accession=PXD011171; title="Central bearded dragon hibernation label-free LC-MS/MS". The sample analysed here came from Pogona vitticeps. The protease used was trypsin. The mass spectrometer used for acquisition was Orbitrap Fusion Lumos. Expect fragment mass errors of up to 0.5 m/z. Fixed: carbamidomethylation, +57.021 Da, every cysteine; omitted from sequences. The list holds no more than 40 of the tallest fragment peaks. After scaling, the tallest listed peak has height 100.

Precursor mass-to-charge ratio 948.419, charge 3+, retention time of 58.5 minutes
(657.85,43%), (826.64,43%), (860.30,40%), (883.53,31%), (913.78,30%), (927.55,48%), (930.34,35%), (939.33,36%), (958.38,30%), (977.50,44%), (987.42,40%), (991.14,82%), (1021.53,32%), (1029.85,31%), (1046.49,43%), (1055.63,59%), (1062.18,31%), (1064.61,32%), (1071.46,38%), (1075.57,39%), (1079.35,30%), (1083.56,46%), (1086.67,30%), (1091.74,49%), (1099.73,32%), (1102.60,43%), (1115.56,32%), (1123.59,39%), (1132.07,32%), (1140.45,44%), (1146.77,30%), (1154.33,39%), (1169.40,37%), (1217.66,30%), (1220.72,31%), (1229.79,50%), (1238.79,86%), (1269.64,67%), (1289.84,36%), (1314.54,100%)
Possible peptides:
- KYNLTLEDYEPYPDDGMGYGDYPK 0.90
Chemical formula: C129H179N27O44S | Intensity explained: 24% | Bonds covered: 7 of 23 | Precursor neutral mass: 2842.235 Da | Order not shown by the fragments: K1-D8, Y9-E10, P11-Y12, M17-K24
Fragment assignments:
(657.85,43%) [y12^2+], (826.64,43%) [?], (860.30,40%) [?], (883.53,31%) [?], (913.78,30%) [?], (927.55,48%) [?], (930.34,35%) [y8], (939.33,36%) [?], (958.38,30%) [?], (977.50,44%) [b8], (987.42,40%) [y9], (991.14,82%) [?], (1021.53,32%) [?], (1029.85,31%) [?], (1046.49,43%) [?], (1055.63,59%) [?], (1062.18,31%) [?], (1064.61,32%) [?], (1071.46,38%) [?], (1075.57,39%) [?], (1079.35,30%) [?], (1083.56,46%) [?], (1086.67,30%) [?], (1091.74,49%) [?], (1099.73,32%) [?], (1102.60,43%) [y10], (1115.56,32%) [?], (1123.59,39%) [?], (1132.07,32%) [?], (1140.45,44%) [?], (1146.77,30%) [?], (1154.33,39%) [?], (1169.40,37%) [?], (1217.66,30%) [y11], (1220.72,31%) [?], (1229.79,50%) [?], (1238.79,86%) [?], (1269.64,67%) [b10], (1289.84,36%) [?], (1314.54,100%) [y12]